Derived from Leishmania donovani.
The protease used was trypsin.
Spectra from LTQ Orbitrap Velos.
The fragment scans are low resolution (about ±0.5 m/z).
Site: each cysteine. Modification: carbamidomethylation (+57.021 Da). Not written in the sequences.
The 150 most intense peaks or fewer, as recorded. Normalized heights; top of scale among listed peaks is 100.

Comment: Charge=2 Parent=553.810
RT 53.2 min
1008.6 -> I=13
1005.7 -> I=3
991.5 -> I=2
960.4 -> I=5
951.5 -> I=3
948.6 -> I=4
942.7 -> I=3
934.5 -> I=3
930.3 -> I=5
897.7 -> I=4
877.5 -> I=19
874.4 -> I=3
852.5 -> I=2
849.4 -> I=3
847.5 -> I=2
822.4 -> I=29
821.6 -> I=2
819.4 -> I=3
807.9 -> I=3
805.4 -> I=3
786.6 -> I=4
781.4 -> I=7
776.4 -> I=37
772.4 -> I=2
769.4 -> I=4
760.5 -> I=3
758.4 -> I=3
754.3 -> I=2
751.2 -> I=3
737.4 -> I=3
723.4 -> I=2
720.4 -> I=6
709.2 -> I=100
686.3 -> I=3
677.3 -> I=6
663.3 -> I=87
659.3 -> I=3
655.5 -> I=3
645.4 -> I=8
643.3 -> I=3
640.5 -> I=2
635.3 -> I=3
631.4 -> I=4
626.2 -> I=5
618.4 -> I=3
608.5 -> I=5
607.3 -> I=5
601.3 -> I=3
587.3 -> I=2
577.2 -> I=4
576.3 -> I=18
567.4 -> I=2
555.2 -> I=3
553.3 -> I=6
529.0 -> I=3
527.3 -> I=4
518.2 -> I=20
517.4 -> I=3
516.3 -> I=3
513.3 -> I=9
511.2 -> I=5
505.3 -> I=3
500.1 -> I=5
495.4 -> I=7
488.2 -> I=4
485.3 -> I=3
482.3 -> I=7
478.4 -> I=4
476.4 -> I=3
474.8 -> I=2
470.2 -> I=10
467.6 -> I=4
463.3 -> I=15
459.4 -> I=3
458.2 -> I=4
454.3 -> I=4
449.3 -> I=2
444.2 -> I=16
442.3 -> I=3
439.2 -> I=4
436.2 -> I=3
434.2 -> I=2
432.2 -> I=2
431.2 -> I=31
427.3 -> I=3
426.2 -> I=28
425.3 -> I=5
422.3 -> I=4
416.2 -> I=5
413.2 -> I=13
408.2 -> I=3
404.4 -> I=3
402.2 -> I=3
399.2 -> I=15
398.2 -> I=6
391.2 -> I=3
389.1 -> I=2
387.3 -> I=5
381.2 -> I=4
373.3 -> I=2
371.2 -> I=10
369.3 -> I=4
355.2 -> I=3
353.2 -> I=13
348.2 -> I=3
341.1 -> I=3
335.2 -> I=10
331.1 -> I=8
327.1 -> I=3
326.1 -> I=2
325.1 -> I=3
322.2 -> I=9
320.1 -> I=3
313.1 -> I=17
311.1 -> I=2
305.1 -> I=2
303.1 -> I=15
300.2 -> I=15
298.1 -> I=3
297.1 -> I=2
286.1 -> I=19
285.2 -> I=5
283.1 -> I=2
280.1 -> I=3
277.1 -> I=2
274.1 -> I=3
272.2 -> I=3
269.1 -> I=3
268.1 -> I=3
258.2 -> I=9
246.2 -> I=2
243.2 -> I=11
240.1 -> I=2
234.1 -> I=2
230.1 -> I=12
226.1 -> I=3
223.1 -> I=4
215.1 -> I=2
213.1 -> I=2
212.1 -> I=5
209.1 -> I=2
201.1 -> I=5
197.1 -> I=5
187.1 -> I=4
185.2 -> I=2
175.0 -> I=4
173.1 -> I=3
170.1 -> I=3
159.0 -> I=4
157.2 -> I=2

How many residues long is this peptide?
11 amino acid residues.

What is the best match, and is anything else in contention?
TGATISIQTSK
Estimated confidence: secure, 99%

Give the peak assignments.
159.0,b2
212.1,b3-H2O
230.1,b3
234.1,y2
303.1,a4
313.1,b4-H2O
331.1,b4
335.2,y3
426.2,b5-H2O
427.3,b5-H2O iso1
444.2,b5
463.3,y4
513.3,b6-H2O
576.3,y5
577.2,y5 iso1
645.4,y6-H2O
663.3,y6
772.4,b8
776.4,y7
877.5,y8
948.6,y9
960.4,b10

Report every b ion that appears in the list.
b2, b3, b4, b5, b8 and b10.

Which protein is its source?
ATP synthase (E/31 kDa) subunit family protein (CGC20_28355, A0A3S7XB56), residues 153 to 163.

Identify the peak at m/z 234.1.
Peak at m/z 234.1, assigned y2: the last 2 residues (SK), charge 1+.

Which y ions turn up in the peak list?
y2, y3, y4, y5, y6, y7, y8 and y9.